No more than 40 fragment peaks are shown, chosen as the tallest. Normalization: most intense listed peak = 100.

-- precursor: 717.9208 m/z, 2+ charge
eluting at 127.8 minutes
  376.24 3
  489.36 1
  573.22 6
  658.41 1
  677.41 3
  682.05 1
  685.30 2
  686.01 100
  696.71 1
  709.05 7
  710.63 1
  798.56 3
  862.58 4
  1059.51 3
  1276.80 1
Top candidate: (tmt)-NNDIM(ox)LIK(tmt) - firm
Modifications: a TMT 6/10/11-plex tag on the N-terminus, oxidation on M5 and a TMT 6/10/11-plex tag on K8; Molecular formula: C57[13C]8H113N13[15N]2O18S; Error: -3.3 ppm; Matched intensity: 18%; Bond coverage: 3 of 7; Specificity: one end was not made by the enzyme
What each peak is: 376.24 is y1+, 489.36 is y2+, 862.58 is y5+, 573.22 is b3+, 1059.51 is b7+, 709.05 is p-H2O++

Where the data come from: Source species: Rattus norvegicus. Experimental condition: strain: Han Wistar (RjHan:WI); time: 12 weeks on diet; diet: CDAA and CSAA animals mixed in one TMT plex. Cleaved with trypsin. Instrument = Orbitrap Fusion Lumos; fragmentation = CID. Fragments were measured at unit resolution, so match them within 0.5 m/z.